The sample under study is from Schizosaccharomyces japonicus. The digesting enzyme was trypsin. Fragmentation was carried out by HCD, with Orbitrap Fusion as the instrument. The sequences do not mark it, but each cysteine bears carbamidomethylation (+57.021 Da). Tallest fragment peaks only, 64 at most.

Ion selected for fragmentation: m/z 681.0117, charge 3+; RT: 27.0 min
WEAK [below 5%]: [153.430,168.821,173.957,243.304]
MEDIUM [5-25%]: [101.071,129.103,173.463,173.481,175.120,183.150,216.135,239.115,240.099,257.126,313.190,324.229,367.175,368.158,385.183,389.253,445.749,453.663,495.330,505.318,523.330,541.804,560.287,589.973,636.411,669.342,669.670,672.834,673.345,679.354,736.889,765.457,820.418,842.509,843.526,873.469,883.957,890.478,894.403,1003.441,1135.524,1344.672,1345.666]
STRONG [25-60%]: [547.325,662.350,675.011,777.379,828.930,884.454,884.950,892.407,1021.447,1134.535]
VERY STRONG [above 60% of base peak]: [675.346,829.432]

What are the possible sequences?
- QQQPSKPIIEDDDGTTIR (firm)

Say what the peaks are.
101.071 -> a_1; 175.120 -> y_1; 216.135 -> SK internal; 239.115 -> b_2-H2O; 240.099 -> b_2-NH3; 257.126 -> b_2; 313.190 -> PSK internal; 324.229 -> PII internal; 367.175 -> b_3-H2O; 368.158 -> b_3-NH3; 385.183 -> b_3; 389.253 -> y_3; 523.330 -> PSKPI internal; 547.325 -> y_5; 636.411 -> PSKPII internal; 662.350 -> y_6; 672.834 -> y_12^2; 675.011 -> precursor-H2O^3; 675.346 -> precursor-NH3^3; 679.354 -> b_6-H2O; 736.889 -> y_13^2; 777.379 -> y_7; 820.418 -> y_15-NH3^2; 828.930 -> y_15^2; 829.432 -> y_15^2 iso1; 883.957 -> y_16-H2O^2; 884.454 -> y_16-NH3^2; 884.950 -> y_16-NH3^2 iso1; 890.478 -> b_8-NH3; 892.407 -> y_8; 1003.441 -> y_9-H2O; 1021.447 -> y_9; 1134.535 -> y_10; 1344.672 -> y_12; 1345.666 -> y_12 iso1

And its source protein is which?
CtIP-like endonuclease (ctp1, B6JXE8), residues 206 to 223.

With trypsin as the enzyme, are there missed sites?
Missed cleavages: none.